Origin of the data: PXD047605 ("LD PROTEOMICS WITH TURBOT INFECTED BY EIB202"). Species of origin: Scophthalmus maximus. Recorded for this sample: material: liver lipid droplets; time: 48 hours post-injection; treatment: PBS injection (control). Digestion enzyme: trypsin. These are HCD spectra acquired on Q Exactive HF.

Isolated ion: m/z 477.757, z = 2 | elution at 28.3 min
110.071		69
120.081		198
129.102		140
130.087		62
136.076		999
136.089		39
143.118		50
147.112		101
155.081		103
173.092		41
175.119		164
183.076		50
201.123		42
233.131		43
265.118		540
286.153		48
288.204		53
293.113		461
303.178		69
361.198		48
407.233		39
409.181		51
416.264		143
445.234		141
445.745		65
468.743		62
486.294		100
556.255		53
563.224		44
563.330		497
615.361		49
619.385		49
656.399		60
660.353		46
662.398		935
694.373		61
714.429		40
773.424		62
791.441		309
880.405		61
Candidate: YEVFLQR (0.99)
PTMs: none | Calculated monoisotopic mass: 953.4971 Da | Intensity explained: 72% | Bond coverage: 6 of 6 | Order taken from the database: none
Peak assignments:
120.081 → imm F
136.076 → imm Y
175.119 → y(1)
265.118 → a(2)
286.153 → y(2)-NH3
293.113 → b(2)
303.178 → y(2)
416.264 → y(3)
563.330 → y(4)
662.398 → y(5)
773.424 → y(6)-H2O
791.441 → y(6)